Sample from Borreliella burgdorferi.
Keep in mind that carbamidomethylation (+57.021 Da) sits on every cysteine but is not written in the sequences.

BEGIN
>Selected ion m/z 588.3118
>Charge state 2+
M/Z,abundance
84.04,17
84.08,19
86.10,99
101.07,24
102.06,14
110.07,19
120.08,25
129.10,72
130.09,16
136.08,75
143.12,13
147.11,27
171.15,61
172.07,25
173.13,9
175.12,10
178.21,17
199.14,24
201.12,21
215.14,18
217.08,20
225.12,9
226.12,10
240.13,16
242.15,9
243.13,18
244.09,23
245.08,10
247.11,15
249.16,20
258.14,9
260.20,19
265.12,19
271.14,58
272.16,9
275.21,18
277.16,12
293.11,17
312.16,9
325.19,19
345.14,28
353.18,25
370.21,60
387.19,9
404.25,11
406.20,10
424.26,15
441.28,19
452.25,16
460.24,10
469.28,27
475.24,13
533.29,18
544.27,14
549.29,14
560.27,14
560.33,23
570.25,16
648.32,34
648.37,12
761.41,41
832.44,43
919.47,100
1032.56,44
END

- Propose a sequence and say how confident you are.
  [Acetyl]-TIGTKEIDEK - 0.99

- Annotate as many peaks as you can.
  {"imm E-H2O": 84.04, "imm K-NH3": 84.08, "imm L/I": 86.10, "imm E": 102.06, "y1-H2O": 129.10, "y1-NH3": 130.09, "y1": 147.11, "y2-H2O": 258.14, "b5++": 272.16, "y8++": 460.24, "y6": 761.41, "y8": 919.47, "y9": 1032.56}

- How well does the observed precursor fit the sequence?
  The expected m/z is 588.3113, making the error +0.8 ppm.

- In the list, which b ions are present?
  b5.

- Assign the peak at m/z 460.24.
  The ion at m/z 460.24 is y8++, corresponding to the last 8 residues (GTKEIDEK), charge 2+.